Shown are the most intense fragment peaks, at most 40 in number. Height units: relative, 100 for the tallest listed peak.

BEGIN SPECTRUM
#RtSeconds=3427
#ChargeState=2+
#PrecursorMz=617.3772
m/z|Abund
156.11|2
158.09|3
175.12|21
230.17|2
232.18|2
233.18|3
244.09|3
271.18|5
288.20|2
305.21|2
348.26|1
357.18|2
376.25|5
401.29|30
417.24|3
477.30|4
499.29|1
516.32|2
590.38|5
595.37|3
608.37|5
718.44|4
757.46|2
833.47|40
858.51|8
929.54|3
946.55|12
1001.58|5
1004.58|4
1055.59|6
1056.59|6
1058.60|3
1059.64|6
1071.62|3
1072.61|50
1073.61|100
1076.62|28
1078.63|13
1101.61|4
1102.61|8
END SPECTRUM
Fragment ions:
y1 +R 175.12
y2 +I 288.20
y3 +I 401.29
y4 +D 516.32
y6 +LQ 757.46
y7 +T 858.51
b1 +[+304.2071]-A 376.25
b2 +T 477.30
b3 +L 590.38
b4 +Q 718.44
b5 +D 833.47
b6 +I 946.55
b7 +I 1059.64
y1-NH3 158.09
y2-NH3 271.18
y4-NH3 499.29
a1 348.26
prec-H2O++ 608.37
internal-LQD 357.18
intact tag 305.21
Sequence: [+304.2071]-ATLQDIIR
Reliability: near certain
Competing matches: none in contention
Modifications: a TMTpro tag on the N-terminus | Chemical formula: C48[13C]7H97N13[15N]2O16 | Theoretical neutral mass: 1232.7413 Da | Precursor mass error: -1.2 ppm | Cleavages seen: 7 of 7 | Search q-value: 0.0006 | Neutral mass: 1232.740 Da | Peptide ends: one end was not made by the enzyme

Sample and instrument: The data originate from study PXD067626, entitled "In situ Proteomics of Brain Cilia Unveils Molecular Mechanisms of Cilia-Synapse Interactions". Derived from Mus musculus. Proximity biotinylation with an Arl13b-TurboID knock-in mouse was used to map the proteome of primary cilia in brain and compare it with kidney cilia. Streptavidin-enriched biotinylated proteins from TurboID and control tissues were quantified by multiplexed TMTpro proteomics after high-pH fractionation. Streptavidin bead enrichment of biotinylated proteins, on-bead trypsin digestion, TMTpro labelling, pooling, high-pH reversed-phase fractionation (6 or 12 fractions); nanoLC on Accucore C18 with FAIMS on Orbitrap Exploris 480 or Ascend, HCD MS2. Recorded for this sample: extract: streptavidin-enriched biotinylated proteins; fraction: fraction 6. Protein digestion was performed with trypsin. Fragmented by HCD.